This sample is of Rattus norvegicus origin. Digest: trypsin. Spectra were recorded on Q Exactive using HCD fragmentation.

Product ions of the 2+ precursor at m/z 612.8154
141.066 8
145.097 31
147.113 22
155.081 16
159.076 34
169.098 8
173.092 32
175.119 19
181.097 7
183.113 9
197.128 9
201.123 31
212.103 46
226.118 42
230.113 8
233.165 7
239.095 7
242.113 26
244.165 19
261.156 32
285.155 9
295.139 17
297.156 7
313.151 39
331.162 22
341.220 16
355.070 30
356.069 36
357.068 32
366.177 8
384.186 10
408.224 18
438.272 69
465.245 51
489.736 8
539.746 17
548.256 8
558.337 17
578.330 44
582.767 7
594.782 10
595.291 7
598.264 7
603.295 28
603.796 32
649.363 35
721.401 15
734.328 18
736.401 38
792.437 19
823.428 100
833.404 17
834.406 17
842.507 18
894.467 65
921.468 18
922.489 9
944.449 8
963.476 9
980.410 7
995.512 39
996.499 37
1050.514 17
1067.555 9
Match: ASATASSALGFNK
ID confidence: 0.99
Modifications: none | Elemental formula: C52H85N15O19 | Calculated mass: 1223.6146 Da | Precursor mass error: +1.3 ppm | Intensity explained: 47% | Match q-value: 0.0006 | Observed mass: 1223.616 Da
Annotated peaks:
141.07	b2-18
145.10	int(AT-28)
147.11	y1
155.08	int(AT-18)
159.08	b2
173.09	int(AT)
212.10	b3-18
230.11	b3
261.16	y2
313.15	b4-18
331.16	b4
384.19	b5-18
408.22	y3
465.25	y4
578.33	y5
649.36	y6
736.40	y7
823.43	y8
894.47	y9
995.51	y10